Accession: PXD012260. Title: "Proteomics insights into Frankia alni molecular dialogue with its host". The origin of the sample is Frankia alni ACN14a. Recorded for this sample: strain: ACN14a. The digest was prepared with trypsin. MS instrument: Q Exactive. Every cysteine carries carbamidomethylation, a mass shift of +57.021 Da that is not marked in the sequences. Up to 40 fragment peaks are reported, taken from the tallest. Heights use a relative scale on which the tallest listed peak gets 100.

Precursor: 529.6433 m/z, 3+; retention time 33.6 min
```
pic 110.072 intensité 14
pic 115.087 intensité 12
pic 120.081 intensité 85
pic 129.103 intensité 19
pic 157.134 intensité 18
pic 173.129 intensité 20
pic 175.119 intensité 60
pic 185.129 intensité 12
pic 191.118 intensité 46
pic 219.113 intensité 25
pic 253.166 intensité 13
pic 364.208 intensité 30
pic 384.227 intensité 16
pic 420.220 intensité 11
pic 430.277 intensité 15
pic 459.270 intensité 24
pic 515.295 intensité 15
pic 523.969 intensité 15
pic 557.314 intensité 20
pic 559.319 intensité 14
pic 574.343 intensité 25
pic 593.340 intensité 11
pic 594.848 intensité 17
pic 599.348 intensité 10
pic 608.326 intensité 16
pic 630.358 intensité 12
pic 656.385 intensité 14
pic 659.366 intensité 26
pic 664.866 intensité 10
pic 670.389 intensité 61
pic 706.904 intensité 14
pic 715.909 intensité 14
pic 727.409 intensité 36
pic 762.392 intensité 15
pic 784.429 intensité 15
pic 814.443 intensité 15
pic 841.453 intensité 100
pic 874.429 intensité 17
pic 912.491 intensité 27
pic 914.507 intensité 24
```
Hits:
#1 LRESLAPFVTAARR, 0.99
Modified residues: none; Theoretical neutral mass: 1585.9053 Da; Explained intensity: 53%; Cleavages seen: 9 of 13; Species: Frankia alni; Precursor neutral mass: 1585.908 Da
Assignments:
```
pic 110.072 intensité 14 (unassigned)
pic 115.087 intensité 12 (unassigned)
pic 120.081 intensité 85 (imm(F))
pic 129.103 intensité 19 (unassigned)
pic 157.134 intensité 18 (internal LA-CO)
pic 173.129 intensité 20 (unassigned)
pic 175.119 intensité 60 (y1)
pic 185.129 intensité 12 (internal LA)
pic 191.118 intensité 46 (b3-H2O^2)
pic 219.113 intensité 25 (unassigned)
pic 253.166 intensité 13 (b2-NH3)
pic 364.208 intensité 30 (unassigned)
pic 384.227 intensité 16 (b7^2)
pic 420.220 intensité 11 (unassigned)
pic 430.277 intensité 15 (unassigned)
pic 459.270 intensité 24 (y8^2)
pic 515.295 intensité 15 (unassigned)
pic 523.969 intensité 15 (precursor-NH3^3)
pic 557.314 intensité 20 (y5-NH3)
pic 559.319 intensité 14 (unassigned)
pic 574.343 intensité 25 (y5)
pic 593.340 intensité 11 (b11^2)
pic 594.848 intensité 17 (y11^2)
pic 599.348 intensité 10 (b5)
pic 608.326 intensité 16 (unassigned)
pic 630.358 intensité 12 (unassigned)
pic 656.385 intensité 14 (y6-NH3)
pic 659.366 intensité 26 (y12^2)
pic 664.866 intensité 10 (unassigned)
pic 670.389 intensité 61 (b6)
pic 706.904 intensité 14 (b13^2)
pic 715.909 intensité 14 (unassigned)
pic 727.409 intensité 36 (unassigned)
pic 762.392 intensité 15 (unassigned)
pic 784.429 intensité 15 (unassigned)
pic 814.443 intensité 15 (unassigned)
pic 841.453 intensité 100 (unassigned)
pic 874.429 intensité 17 (unassigned)
pic 912.491 intensité 27 (unassigned)
pic 914.507 intensité 24 (b8)
```
Further peaks fit a co-eluting peptide: FAGGPAEALAR, charge 2, m/z 530.28; its peaks: b2 219.113, y4 430.277, y5 559.319, y6 630.358, y7 727.409, y8 784.429, y9 841.453, y10 912.491